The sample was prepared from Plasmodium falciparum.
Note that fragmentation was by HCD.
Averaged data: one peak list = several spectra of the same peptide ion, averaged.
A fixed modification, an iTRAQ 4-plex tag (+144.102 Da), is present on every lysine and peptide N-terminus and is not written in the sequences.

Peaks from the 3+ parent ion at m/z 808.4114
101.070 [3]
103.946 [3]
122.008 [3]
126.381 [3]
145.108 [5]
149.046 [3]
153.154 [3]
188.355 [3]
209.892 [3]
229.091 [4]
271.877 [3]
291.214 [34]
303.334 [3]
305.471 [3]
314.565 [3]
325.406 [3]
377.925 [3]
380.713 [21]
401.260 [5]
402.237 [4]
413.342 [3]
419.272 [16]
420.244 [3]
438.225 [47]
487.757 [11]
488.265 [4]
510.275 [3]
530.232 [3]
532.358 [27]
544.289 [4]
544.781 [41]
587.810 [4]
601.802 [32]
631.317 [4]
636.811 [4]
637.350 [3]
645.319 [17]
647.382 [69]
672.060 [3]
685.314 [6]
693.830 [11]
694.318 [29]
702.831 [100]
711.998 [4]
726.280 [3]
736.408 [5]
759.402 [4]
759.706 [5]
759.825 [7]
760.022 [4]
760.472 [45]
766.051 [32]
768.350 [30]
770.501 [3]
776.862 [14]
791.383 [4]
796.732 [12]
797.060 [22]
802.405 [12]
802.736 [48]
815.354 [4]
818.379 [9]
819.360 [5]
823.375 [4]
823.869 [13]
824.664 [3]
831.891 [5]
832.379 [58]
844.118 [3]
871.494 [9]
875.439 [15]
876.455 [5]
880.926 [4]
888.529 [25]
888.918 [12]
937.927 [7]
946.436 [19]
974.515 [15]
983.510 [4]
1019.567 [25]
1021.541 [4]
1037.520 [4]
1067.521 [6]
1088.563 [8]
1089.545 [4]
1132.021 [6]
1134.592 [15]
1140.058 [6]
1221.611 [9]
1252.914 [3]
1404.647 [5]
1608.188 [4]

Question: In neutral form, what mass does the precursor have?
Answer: By the relation M = (m/z − 1.00728) × 3, M is 2422.212 Da.

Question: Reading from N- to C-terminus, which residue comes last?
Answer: Lysine [K].

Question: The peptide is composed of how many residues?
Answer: 17 residues long.

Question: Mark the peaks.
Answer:
* 291.214 = y_1 +K
* 419.272 = y_2 +Q
* 532.358 = y_3 +L
* 647.382 = y_4 +D
* 760.472 = y_5 +I
* 888.529 = y_6 +Q
* 1019.567 = y_7 +M
* 1134.592 = y_8 +D
* 1221.611 = y_9 +S
* 380.713 = b_4 2+
* 875.439 = b_5 +D
* 438.225 = b_5 2+
* 974.515 = b_6 +V
* 487.757 = b_6 2+
* 1088.563 = b_7 +N
* 544.781 = b_7 2+
* 601.802 = b_8 2+ +N
* 645.319 = b_9 2+ +S
* 1404.647 = b_10 +D
* 702.831 = b_10 2+
* 768.350 = b_11 2+ +M
* 832.379 = b_12 2+ +Q
* 888.918 = b_13 2+ +I
* 946.436 = b_14 2+ +D
* 401.260 = y_2-H2O
* 871.494 = y_6-NH3
* 880.926 = y_14-H2O 2+
* 636.811 = b_9-NH3 2+
* 693.830 = b_10-H2O 2+
* 694.318 = b_10-NH3 2+
* 823.375 = b_12-H2O 2+
* 823.869 = b_12-NH3 2+
* 937.927 = b_14-NH3 2+
* 802.405 = prec-H2O 3+
* 802.736 = prec-NH3 3+
* 229.091 = internal NN
* 101.070 = immonium Q
* 145.108 = cleaved tag
* 488.265 = b_6 2+ isotope
* 876.455 = b_5 isotope

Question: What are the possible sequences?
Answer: NKNDDVNNSDMQIDLQK
Probability correct: 99%

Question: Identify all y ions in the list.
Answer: y1, y2, y3, y4, y5, y6, y7, y8 and y9.

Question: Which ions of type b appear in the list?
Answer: b4, b5, b6, b7, b8, b9, b10, b11, b12, b13 and b14.

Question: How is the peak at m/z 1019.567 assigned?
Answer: At m/z 1019.567 the ion is y_7, which denotes the last 7 residues (MQIDLQK), charge 1+.